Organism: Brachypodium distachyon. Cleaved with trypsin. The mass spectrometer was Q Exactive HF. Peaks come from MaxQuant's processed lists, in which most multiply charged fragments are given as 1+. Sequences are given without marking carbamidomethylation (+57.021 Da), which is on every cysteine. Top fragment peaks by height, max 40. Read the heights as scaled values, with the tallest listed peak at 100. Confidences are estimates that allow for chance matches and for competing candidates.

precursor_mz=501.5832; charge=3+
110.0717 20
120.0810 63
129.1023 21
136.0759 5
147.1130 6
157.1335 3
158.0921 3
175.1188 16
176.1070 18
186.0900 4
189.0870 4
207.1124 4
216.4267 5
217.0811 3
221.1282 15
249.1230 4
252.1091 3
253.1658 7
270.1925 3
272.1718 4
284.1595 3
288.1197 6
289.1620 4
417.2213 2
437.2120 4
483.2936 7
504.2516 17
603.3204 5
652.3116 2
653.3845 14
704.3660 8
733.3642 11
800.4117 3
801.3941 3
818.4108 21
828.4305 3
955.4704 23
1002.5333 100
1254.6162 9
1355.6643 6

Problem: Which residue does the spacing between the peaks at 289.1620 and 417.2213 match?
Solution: Here the gap is 128.0593, a match for glutamine (Q) with its residue mass of 128.0586.

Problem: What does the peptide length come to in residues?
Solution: 14 residues.

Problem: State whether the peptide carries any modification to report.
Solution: None to report.

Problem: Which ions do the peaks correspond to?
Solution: 110.07 [immonium H]; 120.08 [immonium F]; 158.09 [y1-NH3]; 175.12 [y1]; 189.09 [internal-TD-CO]; 217.08 [internal-TD]; 221.13 [a2]; 249.12 [b2]; 252.11 [internal-HN]; 288.12 [internal-TDA]; 289.16 [y3]; 417.22 [y4]; 437.21 [internal-DAIH]; 504.25 [y5]; 603.32 [y6]; 704.37 [y7]; 818.41 [y8]; 955.47 [y9]; 1254.62 [y12]; 1355.66 [y13]

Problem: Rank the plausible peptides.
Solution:
1. FTDAIHNTVSQGGR, near certain

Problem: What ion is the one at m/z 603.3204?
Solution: Peak at m/z 603.3204, assigned y6: the last 6 residues (VSQGGR), charge 1+.

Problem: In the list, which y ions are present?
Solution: y1, y3, y4, y5, y6, y7, y8, y9, y12 and y13.

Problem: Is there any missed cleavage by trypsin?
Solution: Count: 0.

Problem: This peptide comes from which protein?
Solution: Cleavage and polyadenylation specificity factor subunit 3-I (BRADI_1g01140v3, A0A0Q3GLS3), residues 309 to 322 (other genes whose proteins hold it: 1).